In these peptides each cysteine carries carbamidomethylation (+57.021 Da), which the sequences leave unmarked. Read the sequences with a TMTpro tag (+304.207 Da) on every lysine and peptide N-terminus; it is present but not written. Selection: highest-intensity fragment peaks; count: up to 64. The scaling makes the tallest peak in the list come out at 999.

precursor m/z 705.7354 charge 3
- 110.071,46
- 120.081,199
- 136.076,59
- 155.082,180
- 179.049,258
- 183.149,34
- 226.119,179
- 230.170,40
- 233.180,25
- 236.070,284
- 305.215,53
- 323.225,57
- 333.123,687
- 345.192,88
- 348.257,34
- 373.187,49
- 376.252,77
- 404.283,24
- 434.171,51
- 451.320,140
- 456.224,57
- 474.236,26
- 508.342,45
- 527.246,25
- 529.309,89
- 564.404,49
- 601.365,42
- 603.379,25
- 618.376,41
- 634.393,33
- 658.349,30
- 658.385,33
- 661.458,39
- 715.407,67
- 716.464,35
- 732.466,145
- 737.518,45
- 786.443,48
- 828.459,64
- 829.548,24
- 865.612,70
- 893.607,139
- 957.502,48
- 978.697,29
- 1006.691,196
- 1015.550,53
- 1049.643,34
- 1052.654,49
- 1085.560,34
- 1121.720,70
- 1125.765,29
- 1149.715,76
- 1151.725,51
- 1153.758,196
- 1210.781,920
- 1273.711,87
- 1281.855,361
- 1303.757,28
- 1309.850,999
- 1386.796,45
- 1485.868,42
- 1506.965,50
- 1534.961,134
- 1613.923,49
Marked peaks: 179.05 y1 +C; 236.07 y2 +G; 333.12 y3 +P; 434.17 y4 +T; 737.52 b1 +K; 893.61 b3 +GV; 1006.69 b4 +L; 1153.76 b5 +F; 1210.78 b6 +G; 1309.85 b7 +V; 732.47 b9²⁺ +PG; 1534.96 b10 +A; 865.61 a3; 978.70 a4; 1125.77 a5; 1281.86 a7; 1506.97 a10; 155.08 int(PG); 226.12 int(PGA); 373.19 int(PGAF); 474.24 int(PGAFT); 120.08 Imm-F; 305.22 cleaved tag
Plausible peptides:
1. KGVLFGVPGAFTPGC - 0.99
Chemical formula: C86[13C]14H157N19[15N]4O24S
Calculated mass: 2114.1844 Da
Precursor mass error: +0.0 ppm
Matched intensity: 72%
Cleavages seen: 12 of 14
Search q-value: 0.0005
Precursor neutral mass: 2114.184 Da
Termini: one end was not made by the enzyme

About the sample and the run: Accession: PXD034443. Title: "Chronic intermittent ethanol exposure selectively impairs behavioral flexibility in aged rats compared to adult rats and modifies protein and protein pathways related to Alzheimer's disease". In terms of species, the sample is from Rattus norvegicus. Sample details: material: hippocampus; time: aged (70 weeks old at start); tmt mix: ethanol gavage and water gavage rats; fraction: 1. Digestion enzyme: trypsin. Spectra from Q Exactive HF.